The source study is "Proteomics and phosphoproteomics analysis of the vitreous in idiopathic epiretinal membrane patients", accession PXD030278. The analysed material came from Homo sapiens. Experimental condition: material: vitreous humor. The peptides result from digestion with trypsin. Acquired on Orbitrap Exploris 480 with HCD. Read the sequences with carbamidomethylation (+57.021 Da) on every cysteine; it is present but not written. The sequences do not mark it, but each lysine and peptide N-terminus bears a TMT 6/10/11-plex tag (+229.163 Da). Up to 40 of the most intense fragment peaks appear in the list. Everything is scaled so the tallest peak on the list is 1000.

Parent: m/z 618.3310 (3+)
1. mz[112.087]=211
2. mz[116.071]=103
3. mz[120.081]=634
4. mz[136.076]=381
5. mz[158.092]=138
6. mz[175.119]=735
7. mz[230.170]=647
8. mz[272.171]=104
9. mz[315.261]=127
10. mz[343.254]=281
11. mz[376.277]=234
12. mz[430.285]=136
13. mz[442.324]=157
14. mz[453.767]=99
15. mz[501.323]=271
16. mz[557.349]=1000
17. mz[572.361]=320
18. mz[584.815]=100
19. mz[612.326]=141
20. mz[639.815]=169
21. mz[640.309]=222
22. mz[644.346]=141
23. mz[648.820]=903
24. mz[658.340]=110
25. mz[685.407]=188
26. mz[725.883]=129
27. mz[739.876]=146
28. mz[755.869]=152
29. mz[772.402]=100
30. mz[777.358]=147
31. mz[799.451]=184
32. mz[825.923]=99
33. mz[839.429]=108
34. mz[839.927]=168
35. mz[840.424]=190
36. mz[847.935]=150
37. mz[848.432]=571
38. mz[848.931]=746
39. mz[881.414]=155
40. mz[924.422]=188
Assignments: no assignments
Assignment: not identified